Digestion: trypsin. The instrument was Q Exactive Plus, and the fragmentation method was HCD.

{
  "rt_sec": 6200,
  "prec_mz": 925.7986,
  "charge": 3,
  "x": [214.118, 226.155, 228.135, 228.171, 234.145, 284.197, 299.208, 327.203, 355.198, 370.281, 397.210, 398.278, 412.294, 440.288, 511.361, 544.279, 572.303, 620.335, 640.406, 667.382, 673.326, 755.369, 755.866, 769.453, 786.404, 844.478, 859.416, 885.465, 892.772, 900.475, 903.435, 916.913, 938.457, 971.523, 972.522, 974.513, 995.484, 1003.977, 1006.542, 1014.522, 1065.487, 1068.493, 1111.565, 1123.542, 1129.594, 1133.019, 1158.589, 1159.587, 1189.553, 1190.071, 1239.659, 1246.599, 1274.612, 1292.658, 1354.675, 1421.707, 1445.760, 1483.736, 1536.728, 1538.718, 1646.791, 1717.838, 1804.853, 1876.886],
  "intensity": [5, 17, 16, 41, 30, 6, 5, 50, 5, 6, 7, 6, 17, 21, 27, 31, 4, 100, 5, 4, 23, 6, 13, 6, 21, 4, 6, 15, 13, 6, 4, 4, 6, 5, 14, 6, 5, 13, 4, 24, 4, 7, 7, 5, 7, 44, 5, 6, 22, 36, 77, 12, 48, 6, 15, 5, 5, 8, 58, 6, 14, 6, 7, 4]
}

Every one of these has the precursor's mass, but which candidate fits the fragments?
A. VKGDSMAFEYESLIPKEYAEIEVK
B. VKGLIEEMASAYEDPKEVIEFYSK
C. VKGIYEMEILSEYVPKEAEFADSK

VKGLIEEMASAYEDPKEVIEFYSK, labeled B. Per candidate, the matched b and y ions number 2 for A, 34 for B and 5 for C.

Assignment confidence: 0.99
Marked peaks:
620.335	y10++
1239.659	y10
1536.728	b14
1274.612	y22++
1133.019	y19++
228.171	b2
1190.071	b21++
544.279	y4
234.145	y2
511.361	b5
1014.522	y8
673.326	y5
1189.553	y20++
786.404	y6
412.294	int KGLI
226.155	int PK
1354.675	y11
885.465	y7
1646.791	y13
892.772	y23+++
1003.977	y17++
1483.736	y12
397.210	y3
1129.594	b11
1804.853	y15
1111.565	b11-H2O
1068.493	y18++
900.475	b8
769.453	b7
284.197	int GLI
1717.838	y14
398.278	b4
370.281	a4
1292.658	b12
938.457	y16++
859.416	y14++
299.208	int KGL
971.523	b9
1421.707	b13
355.198	int PKE
640.406	b6
995.484	b18++